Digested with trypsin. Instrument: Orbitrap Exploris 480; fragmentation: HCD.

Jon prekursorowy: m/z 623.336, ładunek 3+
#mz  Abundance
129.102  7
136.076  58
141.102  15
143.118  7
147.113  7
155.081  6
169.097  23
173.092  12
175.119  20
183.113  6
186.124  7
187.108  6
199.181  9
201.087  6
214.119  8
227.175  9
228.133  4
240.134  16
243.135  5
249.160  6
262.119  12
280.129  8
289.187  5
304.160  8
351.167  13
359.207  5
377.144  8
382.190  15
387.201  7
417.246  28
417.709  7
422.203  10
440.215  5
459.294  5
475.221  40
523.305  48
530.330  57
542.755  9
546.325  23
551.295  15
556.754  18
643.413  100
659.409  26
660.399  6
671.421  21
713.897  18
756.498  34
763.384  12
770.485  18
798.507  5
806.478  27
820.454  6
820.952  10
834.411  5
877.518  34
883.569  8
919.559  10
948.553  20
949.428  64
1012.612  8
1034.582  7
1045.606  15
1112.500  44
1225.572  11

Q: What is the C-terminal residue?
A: Arginine (R).

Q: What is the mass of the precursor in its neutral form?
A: 1866.986 Da, which is the difference m/z − 1.00728 multiplied by 3.

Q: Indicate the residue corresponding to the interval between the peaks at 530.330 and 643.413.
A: A gap of 113.083 fits leucine or isoleucine (L/I), residue mass 113.084.

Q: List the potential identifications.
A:
1. PARPEPDADYILLIER [confident, 99%]

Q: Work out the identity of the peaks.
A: {"136.076": "imm. Y", "141.102": "a2", "169.097": "b2", "175.119": "y1", "199.181": "internal-IL-CO", "227.175": "internal-IL", "243.135": "internal-IE", "304.160": "y2", "382.190": "b7++", "417.246": "y3", "417.709": "b8++", "475.221": "b9++", "530.330": "y4", "551.295": "b5", "556.754": "b10++", "643.413": "y5", "756.498": "y6", "834.411": "b8", "919.559": "y7", "1034.582": "y8", "1112.500": "b10"}